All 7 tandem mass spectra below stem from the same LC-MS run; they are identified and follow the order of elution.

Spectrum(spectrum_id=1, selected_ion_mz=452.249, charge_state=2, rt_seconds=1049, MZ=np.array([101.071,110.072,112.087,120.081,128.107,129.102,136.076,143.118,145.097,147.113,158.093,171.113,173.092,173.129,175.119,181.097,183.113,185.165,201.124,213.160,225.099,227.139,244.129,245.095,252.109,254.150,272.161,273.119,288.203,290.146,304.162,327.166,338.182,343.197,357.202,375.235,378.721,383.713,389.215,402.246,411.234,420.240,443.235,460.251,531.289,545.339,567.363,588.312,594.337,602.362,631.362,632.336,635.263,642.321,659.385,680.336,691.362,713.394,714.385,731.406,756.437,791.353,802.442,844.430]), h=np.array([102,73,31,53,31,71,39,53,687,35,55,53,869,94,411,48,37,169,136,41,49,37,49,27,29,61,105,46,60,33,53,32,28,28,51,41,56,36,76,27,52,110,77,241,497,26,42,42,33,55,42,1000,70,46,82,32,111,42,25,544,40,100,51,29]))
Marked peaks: 175.119 = y1 +R, 290.146 = y2 +D, 389.215 = y3 +V, 460.251 = y4 +A, 531.289 = y5 +A, 632.336 = y6 +T, 731.406 = y7 +V, 802.442 = y8 +A, 173.092 = b2 +TA, 272.161 = b3 +V, 158.093 = y1-NH3, 273.119 = y2-NH3, 713.394 = y7-H2O, 714.385 = y7-NH3, 357.202 = y7-H2O++, 254.150 = b3-H2O, 145.097 = a2, 143.118 = int(AV-CO), 171.113 = int(AV), 173.129 = int(VT-CO), 183.113 = int(VT-H2O), 201.124 = int(VT), 244.129 = int(TAA), 343.197 = int(AVTA), 112.087 = imm(R-NH3)
Proposed peptides:
* TAVTAAVDR, probability 0.99

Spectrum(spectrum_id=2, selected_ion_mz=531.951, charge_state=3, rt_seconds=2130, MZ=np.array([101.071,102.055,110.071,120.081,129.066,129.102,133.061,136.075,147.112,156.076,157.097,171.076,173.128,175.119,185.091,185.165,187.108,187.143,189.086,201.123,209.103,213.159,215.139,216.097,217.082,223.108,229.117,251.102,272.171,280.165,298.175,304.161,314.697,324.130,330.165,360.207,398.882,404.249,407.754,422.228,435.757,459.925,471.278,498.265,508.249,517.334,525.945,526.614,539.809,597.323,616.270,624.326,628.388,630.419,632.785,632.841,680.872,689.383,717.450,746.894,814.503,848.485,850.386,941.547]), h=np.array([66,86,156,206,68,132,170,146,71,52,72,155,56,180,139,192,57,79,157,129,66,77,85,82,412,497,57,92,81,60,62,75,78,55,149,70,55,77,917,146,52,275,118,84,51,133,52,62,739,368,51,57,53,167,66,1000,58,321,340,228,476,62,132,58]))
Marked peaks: 175.119 = y1 +R, 272.171 = y2 +P, 628.388 = y5 +SLR, 314.697 = y5++, 435.757 = y7++ +LE, 941.547 = y8 +A, 471.278 = y8++, 539.809 = y9++ +H, 597.323 = y10++ +D, 632.841 = y11++ +A, 422.228 = y11+++, 689.383 = y12++ +I, 459.925 = y12+++, 746.894 = y13++ +D, 498.265 = y13+++, 217.082 = b2 +TD, 330.165 = b3 +I, 624.326 = y11-NH3++, 680.872 = y12-NH3++, 189.086 = a2, 525.945 = prec-H2O+++, 173.128 = int(SL-CO), 201.123 = int(SL), 209.103 = int(HA), 229.117 = int(DI), 324.130 = int(ADH), 102.055 = imm(E), 110.071 = imm(H)
Proposed peptides:
* TDIADHALESLRPR, probability 0.99

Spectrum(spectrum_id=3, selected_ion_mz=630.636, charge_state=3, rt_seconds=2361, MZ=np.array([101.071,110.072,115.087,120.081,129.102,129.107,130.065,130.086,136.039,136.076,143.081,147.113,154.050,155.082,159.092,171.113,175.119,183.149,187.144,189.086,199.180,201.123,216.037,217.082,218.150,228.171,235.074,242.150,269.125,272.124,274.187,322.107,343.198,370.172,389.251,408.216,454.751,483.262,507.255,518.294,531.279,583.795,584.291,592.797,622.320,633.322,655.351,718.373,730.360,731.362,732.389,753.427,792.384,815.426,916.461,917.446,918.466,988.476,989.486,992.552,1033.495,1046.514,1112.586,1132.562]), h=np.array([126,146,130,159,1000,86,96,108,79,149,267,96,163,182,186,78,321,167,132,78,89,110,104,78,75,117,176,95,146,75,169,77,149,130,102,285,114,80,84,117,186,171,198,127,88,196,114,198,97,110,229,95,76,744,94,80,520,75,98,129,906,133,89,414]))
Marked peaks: 175.119 = y1 +R, 274.187 = y2 +V, 718.373 = y6, 815.426 = y7 +P, 408.216 = y7++, 592.797 = y11++, 235.074 = b2 +SM(ox), 322.107 = b3 +S, 583.795 = y11-H2O++, 584.291 = y11-NH3++, 269.125 = int(PGN), 370.172 = int(PGNT)
Proposed peptides:
* SM(ox)SELAAPGNTPSLDEVR, probability 0.90
Probably co-isolated: KVDWVDEITR [z=2] - 228.171 = b2, 343.198 = b3, 389.251 = y3, 518.294 = y4, 633.322 = y5, 732.389 = y6, 918.466 = y7, 1033.495 = y8, 1132.562 = y9

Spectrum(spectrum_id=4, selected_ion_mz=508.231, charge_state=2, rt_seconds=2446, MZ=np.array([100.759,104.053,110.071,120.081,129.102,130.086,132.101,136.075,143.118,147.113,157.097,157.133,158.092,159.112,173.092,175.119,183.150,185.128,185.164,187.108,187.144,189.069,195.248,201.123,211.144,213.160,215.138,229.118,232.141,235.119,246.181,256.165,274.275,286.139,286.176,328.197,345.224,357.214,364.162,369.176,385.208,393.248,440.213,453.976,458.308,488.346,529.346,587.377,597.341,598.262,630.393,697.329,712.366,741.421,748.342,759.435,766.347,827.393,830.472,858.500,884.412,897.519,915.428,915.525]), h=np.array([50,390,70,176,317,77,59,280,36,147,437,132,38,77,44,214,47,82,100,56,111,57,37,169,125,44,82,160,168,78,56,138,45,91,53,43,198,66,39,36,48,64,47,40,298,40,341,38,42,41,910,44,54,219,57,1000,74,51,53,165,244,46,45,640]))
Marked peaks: 147.113 = y1 +K, 246.181 = y2 +V, 393.248 = y3 +F, 597.341 = y5 +GF, 712.366 = y6 +D, 827.393 = y7 +D, 884.412 = y8 +G, 189.069 = b2 +MG, 129.102 = y1-H2O, 130.086 = y1-NH3, 104.053 = imm(M), 120.081 = imm(F)
Proposed peptides:
* MGDDGFFVK, probability 0.90
Probably co-isolated: VGVETALLGR [z=2] - 157.097 = b2, 175.119 = y1, 232.141 = y2, 256.165 = b3, 345.224 = y3, 385.208 = b4, 458.308 = y4, 529.346 = y5, 630.393 = y6, 759.435 = y7, 858.500 = y8, 915.525 = y9

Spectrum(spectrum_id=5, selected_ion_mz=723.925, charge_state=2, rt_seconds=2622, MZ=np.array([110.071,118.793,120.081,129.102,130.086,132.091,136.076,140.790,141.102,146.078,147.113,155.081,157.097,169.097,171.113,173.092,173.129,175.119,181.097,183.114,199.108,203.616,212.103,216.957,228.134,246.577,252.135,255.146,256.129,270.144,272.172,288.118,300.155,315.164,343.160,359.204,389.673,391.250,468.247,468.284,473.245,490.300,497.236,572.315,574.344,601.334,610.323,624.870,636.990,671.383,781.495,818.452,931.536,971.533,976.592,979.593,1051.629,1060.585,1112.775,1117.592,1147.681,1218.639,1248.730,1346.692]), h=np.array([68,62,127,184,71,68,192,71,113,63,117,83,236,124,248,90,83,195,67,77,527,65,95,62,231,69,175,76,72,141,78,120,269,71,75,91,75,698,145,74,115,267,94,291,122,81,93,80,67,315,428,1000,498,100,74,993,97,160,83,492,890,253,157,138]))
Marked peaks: 175.119 = y1 +R, 781.495 = y7, 391.250 = y7++, 979.593 = y9 +PT, 490.300 = y9++, 1147.681 = y11 +PA, 574.344 = y11++, 1248.730 = y12 +T, 624.870 = y12++, 199.108 = b2 +TP, 300.155 = b3 +T, 468.247 = b5 +PA, 181.097 = b2-H2O, 171.113 = a2, 141.102 = int(PA-CO), 169.097 = int(PA), 252.135 = int(TPA-H2O), 270.144 = int(TPA)
Proposed peptides:
* TPTPAPTPPSVILR, probability 0.85
* none of these, probability 0.15

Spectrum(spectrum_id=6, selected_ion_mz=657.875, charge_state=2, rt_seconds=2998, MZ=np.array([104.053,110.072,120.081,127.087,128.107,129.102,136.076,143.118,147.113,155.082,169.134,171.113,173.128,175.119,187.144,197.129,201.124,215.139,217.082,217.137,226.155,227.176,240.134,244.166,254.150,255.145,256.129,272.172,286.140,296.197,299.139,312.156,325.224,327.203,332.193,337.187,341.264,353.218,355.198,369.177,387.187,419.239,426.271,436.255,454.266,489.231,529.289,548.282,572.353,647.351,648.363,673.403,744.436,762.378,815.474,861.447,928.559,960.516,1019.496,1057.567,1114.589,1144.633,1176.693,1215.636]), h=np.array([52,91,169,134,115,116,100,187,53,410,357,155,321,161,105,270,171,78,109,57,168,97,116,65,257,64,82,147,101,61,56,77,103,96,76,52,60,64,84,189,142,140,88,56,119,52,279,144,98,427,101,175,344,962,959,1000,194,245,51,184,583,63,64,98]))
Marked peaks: 175.119 = y1 +R, 572.353 = y5, 673.403 = y6 +T, 744.436 = y7 +A, 815.474 = y8 +A, 928.559 = y9 +I, 1144.633 = y11 +DT, 171.113 = b2 +GL, 286.140 = b3 +D, 387.187 = b4 +T, 369.177 = b4-H2O, 143.118 = a2
Proposed peptides:
* GLDTIAATGNILR, probability 0.99
Probably co-isolated: VTGPVVDVEFPR [z=2] - 201.124 = b2, 272.172 = y2, 355.198 = b4, 419.239 = y3, 454.266 = b5, 548.282 = y4, 647.351 = y5, 762.378 = y6, 861.447 = y7, 960.516 = y8, 1057.567 = y9, 1114.589 = y10, 1215.636 = y11

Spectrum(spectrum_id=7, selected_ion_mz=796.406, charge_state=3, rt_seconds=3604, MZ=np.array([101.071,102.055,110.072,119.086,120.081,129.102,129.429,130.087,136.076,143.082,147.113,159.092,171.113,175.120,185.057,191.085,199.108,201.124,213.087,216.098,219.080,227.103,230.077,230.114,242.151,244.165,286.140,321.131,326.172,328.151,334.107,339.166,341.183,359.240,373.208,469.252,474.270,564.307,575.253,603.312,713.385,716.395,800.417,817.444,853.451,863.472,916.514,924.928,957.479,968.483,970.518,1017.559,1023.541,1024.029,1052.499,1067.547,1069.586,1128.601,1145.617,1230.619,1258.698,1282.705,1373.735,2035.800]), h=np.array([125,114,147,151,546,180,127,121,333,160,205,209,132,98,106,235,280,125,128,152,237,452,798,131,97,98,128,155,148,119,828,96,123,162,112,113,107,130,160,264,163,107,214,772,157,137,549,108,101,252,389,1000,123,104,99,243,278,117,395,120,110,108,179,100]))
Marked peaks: 147.113 = y1 +K, 373.208 = y3 +PE, 713.385 = y6 +PDK, 800.417 = y7 +S, 970.518 = y9 +GI, 1069.586 = y10 +V, 1282.705 = y12 +NV, 863.472 = y17++, 230.077 = b2 +DN, 129.102 = y1-H2O, 130.087 = y1-NH3, 242.151 = y4-H2O++, 230.114 = int(TAG), 286.140 = int(LGD), 341.183 = int(PDK), 102.055 = imm(E), 120.081 = imm(F)
Proposed peptides:
* DNLGDFTTAGLNVVGISPDKPEK, probability 0.90

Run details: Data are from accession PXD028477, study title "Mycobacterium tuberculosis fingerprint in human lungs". The study's record names Homo sapiens and Mycobacterium tuberculosis H37Rv. Proof-of-concept study testing whether pulmonary tuberculosis can be diagnosed from exhaled breath condensate (EBC) by detecting Mycobacterium tuberculosis lipids, lipoarabinomannan and proteins. Label-free proteomics compared individual EBCs from smear-positive adult TB patients and culture- or smear-positive children with healthy adults, healthy children and adults with bacterial pneumonia, and followed some children during anti-TB treatment. Recorded for this sample: material: exhaled breath condensate; extract: total protein, trypsin digest. Digested with trypsin. Measurements were performed with Q Exactive HF-X as the instrument.